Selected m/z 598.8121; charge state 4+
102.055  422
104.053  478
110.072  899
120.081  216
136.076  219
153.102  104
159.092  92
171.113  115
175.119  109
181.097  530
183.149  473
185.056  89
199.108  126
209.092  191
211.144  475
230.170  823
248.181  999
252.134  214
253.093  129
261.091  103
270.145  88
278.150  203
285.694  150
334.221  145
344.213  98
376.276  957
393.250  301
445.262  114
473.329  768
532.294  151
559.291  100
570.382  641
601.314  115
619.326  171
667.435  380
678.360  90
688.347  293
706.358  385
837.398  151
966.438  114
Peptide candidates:
1. [TMT6plex]-NTSSSMEPTAPLVT[Phospho]PPPK[TMT6plex] - good, 85%
2. [TMT6plex]-NTSSSMEPT[Phospho]APLVTPPPK[TMT6plex] - speculative, 15%
The doubt is over which residue is modified.
Elemental formula: C96[13C]8H173N22[15N]2O35PS
Calculated monoisotopic mass: 2391.2163 Da
Precursor error: +1.3 ppm
Explained intensity: 70%
Taxon: Homo sapiens
Residues whose order the peaks leave open: P8-T14
What each peak is (best match):
ion	m/z
y1	376.276
y2	473.329
y3	570.382
y3++	285.694
y4	667.435
y4++	334.221
b1	344.213
b2	445.262
b3	532.294
b4	619.326
b5	706.358
b6	837.398
b7	966.438
b4-H2O	601.314
b5-H2O	688.347
a5	678.360
int(PT-CO)	171.113
int(PT-H2O)	181.097
int(PL-CO)	183.149
int(PT)	199.108
int(PL)	211.144
int(PTA-H2O)	252.134
int(ME)	261.091
int(PTA)	270.145
E immonium	102.055
M immonium	104.053
intact tag	230.170

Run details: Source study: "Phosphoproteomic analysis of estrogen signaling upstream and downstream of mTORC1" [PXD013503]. organism=Homo sapiens. Experimental condition: strain: MCF-7; material: cells; mixed conditions: estrogen; estrogen plus rapamycin. Note that the instrument was Q Exactive.